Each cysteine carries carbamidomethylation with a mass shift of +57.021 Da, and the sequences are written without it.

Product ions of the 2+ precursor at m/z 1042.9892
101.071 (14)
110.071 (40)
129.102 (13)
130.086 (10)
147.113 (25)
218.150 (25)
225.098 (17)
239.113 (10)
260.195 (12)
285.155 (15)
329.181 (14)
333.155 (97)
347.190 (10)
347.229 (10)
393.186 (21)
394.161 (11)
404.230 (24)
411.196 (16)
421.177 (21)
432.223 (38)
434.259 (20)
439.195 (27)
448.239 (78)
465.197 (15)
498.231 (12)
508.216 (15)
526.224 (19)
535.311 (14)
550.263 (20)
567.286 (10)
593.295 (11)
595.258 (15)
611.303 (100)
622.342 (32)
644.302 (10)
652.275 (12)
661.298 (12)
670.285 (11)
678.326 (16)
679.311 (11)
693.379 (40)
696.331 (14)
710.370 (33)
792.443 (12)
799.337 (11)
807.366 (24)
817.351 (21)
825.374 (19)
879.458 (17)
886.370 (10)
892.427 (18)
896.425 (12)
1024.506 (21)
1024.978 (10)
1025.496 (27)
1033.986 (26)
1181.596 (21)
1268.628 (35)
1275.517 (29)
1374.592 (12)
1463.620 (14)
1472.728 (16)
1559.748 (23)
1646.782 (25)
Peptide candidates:
* EATHSSGFSGSSASVASTSSIK: 0.99
Formula: C85H137N25O36
Calculated monoisotopic mass: 2083.9658 Da
Precursor error: -0.9 ppm
Explained intensity: 48%
Bonds covered: 15 of 21
Peak identities: 110.071 = imm H; 693.379 = y7; 1268.628 = y14; 622.342 = y6; 1275.517 = b14-H2O; 439.195 = b4; 1033.986 = precursor-H2O²⁺; 1646.782 = y18; 147.113 = y1; 1559.748 = y17; 421.177 = b4-H2O; 817.351 = b8; 1181.596 = y13; 434.259 = y4; 526.224 = b5; 892.427 = y19²⁺; 225.098 = internal-HS; 411.196 = a4; 1472.728 = y16; 508.216 = b5-H2O; 1463.620 = b16; 535.311 = y5; 329.181 = internal-ASVA; 129.102 = y1-H2O; 792.443 = y8; 260.195 = y2; 498.231 = a5; 652.275 = b7-H2O; 1374.592 = b15-H2O; 799.337 = b8-H2O; 670.285 = b7; 130.086 = y1-NH3; 347.229 = y3; 886.370 = b9-H2O; 239.113 = internal-TH

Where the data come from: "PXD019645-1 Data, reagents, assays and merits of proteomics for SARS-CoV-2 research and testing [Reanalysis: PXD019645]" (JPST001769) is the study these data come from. Proteins were cut into peptides with trypsin. The peptides were measured on Orbitrap Fusion Lumos.